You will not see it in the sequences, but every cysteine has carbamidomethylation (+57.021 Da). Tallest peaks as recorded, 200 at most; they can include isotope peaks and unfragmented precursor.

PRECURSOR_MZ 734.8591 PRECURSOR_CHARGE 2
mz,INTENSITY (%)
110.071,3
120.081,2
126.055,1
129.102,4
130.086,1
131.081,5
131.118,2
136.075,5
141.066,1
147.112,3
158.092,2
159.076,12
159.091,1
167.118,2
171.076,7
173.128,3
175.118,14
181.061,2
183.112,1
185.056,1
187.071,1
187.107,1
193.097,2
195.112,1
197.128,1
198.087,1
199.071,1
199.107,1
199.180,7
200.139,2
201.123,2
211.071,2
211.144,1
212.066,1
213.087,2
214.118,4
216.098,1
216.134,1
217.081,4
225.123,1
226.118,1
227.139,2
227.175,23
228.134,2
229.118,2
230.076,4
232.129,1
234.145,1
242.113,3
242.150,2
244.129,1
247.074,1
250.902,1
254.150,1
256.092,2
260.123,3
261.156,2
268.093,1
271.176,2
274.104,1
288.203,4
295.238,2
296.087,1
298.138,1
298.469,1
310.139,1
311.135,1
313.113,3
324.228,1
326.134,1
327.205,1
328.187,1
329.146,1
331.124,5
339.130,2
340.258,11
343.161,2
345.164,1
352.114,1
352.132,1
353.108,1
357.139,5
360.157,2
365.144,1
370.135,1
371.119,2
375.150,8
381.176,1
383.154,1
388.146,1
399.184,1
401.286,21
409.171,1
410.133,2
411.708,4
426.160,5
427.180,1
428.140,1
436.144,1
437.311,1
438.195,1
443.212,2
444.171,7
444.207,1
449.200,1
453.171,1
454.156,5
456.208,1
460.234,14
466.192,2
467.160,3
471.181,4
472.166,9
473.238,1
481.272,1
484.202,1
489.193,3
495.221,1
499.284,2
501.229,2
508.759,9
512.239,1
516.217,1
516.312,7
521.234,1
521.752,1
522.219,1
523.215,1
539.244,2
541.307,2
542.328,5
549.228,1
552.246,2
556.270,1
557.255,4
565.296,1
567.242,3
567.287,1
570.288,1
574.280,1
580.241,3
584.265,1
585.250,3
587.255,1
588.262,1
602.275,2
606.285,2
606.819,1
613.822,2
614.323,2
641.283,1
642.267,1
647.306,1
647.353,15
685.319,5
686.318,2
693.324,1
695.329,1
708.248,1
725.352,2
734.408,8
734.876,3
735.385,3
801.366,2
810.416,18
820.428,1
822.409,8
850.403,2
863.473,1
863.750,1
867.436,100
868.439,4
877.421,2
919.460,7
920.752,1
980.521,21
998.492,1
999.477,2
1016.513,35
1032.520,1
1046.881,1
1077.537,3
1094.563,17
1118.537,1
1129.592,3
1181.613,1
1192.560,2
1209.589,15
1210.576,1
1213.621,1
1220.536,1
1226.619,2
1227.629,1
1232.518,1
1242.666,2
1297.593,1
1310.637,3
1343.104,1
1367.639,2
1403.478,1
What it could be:
#1 TGTN[+0.9840]NLGYMDLLR: 0.99
Molecular formula: C62H101N17O22S
Error: +0.6 ppm
Taxon: Homo sapiens
Precursor neutral mass: 1467.704 Da
Residues whose order the peaks leave open: T1-G2
Labelled peaks: 131.081: a2, 136.075: Imm-Y, 141.066: b2-H2O, 158.092: y1-NH3, 159.076: b2, 175.118: y1, 199.071: internal TN[+0.9840]-H2O, 199.180: internal LL-CO, 200.139: internal NL-CO, 201.123: internal DL-CO, 217.081: internal TN[+0.9840], 227.175: internal LL, 228.134: internal NL, 229.118: internal DL, 230.076: internal N[+0.9840]N, 232.129: a3, 242.113: b3-H2O, 247.074: internal MD, 256.092: internal GTN[+0.9840]-H2O, 260.123: b3, 271.176: y2-NH3, 274.104: internal GTN[+0.9840], 288.203: y2, 313.113: internal TN[+0.9840]N-H2O, 331.124: internal TN[+0.9840]N, 343.161: internal N[+0.9840]NL, 352.132: internal GYM, 357.139: b4-H2O, 360.157: internal MDL, 375.150: b4, 388.146: internal GTN[+0.9840]N, 401.286: y3, 444.207: internal TN[+0.9840]NL, 467.160: internal GYMD, 471.181: b5-H2O, 472.166: b5-NH3, 473.238: internal MDLL, 489.193: b5, 499.284: y4-NH3, 516.312: y4, 574.280: a6, 584.265: b6-H2O, 585.250: b6-NH3, 602.275: b6, 641.283: b7-H2O, 642.267: b7-NH3, 647.306: y11-NH3(2+), 647.353: y5, 810.416: y6, 850.403: y7-NH3, 867.436: y7, 868.439: y7+i, 980.521: y8, 1077.537: y9-NH3, 1094.563: y9, 1192.560: y10-NH3, 1209.589: y10, 1310.637: y11

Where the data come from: Sample species: Homo sapiens. MS/MS fragmentation: HCD.